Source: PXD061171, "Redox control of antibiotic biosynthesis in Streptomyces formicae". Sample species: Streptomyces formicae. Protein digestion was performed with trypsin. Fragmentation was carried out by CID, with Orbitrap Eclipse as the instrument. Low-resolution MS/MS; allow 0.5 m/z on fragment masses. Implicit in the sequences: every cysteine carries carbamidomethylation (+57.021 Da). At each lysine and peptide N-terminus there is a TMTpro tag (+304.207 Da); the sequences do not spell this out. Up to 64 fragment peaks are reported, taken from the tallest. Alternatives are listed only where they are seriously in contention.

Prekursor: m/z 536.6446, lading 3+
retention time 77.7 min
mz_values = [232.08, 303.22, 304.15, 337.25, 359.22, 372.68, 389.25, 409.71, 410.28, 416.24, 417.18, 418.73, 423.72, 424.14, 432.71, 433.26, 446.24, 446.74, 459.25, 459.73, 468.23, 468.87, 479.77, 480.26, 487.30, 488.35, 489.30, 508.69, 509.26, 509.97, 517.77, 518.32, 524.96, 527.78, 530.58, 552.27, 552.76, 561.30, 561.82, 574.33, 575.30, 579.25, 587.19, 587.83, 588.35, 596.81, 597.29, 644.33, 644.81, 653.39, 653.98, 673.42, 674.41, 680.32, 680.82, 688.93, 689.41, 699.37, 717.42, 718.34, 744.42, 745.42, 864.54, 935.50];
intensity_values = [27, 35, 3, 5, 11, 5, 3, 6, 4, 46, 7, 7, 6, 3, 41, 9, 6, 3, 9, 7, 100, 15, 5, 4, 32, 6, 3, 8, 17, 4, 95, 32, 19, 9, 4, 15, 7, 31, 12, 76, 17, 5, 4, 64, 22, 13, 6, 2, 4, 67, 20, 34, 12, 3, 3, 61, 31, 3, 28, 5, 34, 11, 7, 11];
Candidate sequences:
  ALGNGFAVSALAGR, 99%
Modifications: only the fixed ones | Molecular formula: C65[13C]7H119N19[15N]2O20 | Calculated monoisotopic mass: 1606.9116 Da | Error: +0.2 ppm | Backbone bonds with an ion: 8 of 13 | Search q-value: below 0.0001 | Protein's organism: Streptomyces formicae | Observed mass: 1606.912 Da | Order not fixed by the main ion series: A1-G5, G13-R14
Peaks accounted for:
- 468.23: b7++
- 517.77: b8++
- 574.33: y6+
- 653.39: b11++
- 587.83: b10-H2O++
- 688.93: b12++
- 416.24: y4+
- 303.22: y3+
- 744.42: y8+
- 673.42: y7+
- 487.30: y5+
- 561.30: b9++
- 717.42: b5+
- 232.08: y2+
- 575.30: y6+ 13C
- 509.26: b8-H2O++ or b8-NH3++
- 596.81: b10++
- 674.41: y7+ 13C
- 745.42: y8+ 13C
- 935.50: b7+
- 359.22: b5++
- 459.25: b7-H2O++
- 417.18: y4+ 13C
- 864.54: b6+
- 488.35: y5+ 13C
- 446.24: y9++
- 337.25: y7++
- 372.68: y8++
- 718.34: b5+ 13C
- 699.37: b5-H2O+
- 644.33: b11-H2O++